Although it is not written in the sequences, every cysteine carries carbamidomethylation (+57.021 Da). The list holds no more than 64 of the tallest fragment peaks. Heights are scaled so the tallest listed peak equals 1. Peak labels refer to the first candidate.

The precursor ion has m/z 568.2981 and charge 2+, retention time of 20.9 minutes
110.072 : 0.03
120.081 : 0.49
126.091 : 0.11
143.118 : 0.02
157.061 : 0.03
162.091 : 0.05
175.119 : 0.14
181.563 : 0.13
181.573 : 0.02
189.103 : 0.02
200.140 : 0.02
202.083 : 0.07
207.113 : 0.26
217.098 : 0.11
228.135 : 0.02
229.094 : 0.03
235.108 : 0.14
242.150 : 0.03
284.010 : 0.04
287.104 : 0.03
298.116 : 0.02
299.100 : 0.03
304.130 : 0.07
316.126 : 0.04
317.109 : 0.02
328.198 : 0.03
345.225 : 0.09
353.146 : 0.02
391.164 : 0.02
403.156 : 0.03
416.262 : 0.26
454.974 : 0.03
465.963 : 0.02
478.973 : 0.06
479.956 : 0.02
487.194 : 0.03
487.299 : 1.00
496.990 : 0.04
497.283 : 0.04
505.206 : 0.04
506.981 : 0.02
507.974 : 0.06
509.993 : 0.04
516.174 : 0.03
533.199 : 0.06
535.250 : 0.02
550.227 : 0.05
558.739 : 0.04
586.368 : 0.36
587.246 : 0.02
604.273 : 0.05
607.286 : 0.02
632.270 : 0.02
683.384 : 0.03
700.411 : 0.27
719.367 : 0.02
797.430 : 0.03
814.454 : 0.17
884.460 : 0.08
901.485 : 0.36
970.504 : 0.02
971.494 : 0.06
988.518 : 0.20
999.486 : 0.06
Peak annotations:
y4: 487.299
imm(F): 120.081
y5: 586.368
y8: 901.485
y6: 700.411
a2: 207.113
y3: 416.262
y9: 988.518
y7: 814.454
y1: 175.119
b2: 235.108
b2-H2O: 217.098
imm(K(ac)-NH3): 126.091
y2: 345.225
y8-NH3: 884.460
b3-H2O: 304.130
int(SN): 202.083
y9-NH3: 971.494
b5-NH3: 533.199
b5: 550.227
int(SNN): 316.126
y6-NH3: 683.384
y2-NH3: 328.198
y7-NH3: 797.430
int(SSNN): 403.156
int(NN): 229.094
int(AK(+42.01)): 242.150
y9-H2O: 970.504
imm(K(ac)): 143.118
b6-NH3: 632.270
int(SNN-H2O): 298.116
Sequence: FSSNNVAAK(+42.01)R
Confidence: 0.99
PTMs: acetylation on K9; Formula: C48H78N16O16; Mass error: +3.1 ppm; Bond coverage: 9 of 9; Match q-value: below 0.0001; Protein match: Serine/threonine protein kinase KIN1 (KIN1, P13185); Protein's organism: Saccharomyces cerevisiae

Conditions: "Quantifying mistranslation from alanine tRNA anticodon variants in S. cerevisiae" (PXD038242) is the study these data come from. Taxonomy: Saccharomyces cerevisiae. For digestion, trypsin was used. For these measurements the instrument was Orbitrap Eclipse and fragmentation was done by HCD.